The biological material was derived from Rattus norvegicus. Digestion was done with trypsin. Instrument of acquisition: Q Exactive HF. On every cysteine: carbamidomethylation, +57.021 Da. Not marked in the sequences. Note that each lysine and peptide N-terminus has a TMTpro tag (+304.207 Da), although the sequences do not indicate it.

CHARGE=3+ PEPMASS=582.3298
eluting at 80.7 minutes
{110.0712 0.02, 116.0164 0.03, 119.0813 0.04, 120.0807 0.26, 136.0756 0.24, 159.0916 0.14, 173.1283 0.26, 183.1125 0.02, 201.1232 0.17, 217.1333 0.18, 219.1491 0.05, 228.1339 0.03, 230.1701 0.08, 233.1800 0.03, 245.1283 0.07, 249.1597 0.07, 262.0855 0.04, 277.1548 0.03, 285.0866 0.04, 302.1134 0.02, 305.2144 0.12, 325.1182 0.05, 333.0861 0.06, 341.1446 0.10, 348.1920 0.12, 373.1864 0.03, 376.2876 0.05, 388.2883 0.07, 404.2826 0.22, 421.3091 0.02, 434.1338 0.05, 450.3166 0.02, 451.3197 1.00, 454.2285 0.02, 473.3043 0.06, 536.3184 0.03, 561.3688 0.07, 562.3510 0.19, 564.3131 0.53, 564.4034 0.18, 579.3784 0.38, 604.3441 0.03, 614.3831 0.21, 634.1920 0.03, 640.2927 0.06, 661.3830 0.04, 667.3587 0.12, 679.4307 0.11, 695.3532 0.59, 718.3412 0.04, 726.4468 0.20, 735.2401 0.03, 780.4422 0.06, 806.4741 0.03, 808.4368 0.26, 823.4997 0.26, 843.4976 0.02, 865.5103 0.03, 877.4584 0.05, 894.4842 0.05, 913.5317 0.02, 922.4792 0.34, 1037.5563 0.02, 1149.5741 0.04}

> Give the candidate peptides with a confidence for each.
VCMLNPFQK, 99%

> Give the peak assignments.
120.0807 imm(F), 217.1333 int(PF-CO), 228.1339 int(LN), 245.1283 int(PF), 305.2144 tag ion, 373.1864 int(PFQ), 376.2876 a1, 404.2826 b1, 451.3197 y1, 536.3184 a2, 561.3688 y2-H2O, 562.3510 y2-NH3, 564.3131 b2, 579.3784 y2, 667.3587 a3, 695.3532 b3, 726.4468 y3, 780.4422 a4, 806.4741 y4-NH3, 808.4368 b4, 823.4997 y4, 894.4842 a5, 922.4792 b5, 1149.5741 b7-NH3

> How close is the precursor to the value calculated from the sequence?
A theoretical m/z of 582.3293 puts the error at +0.8 ppm.

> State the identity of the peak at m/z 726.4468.
m/z 726.4468: y3, the last 3 residues (FQK), charge 1+.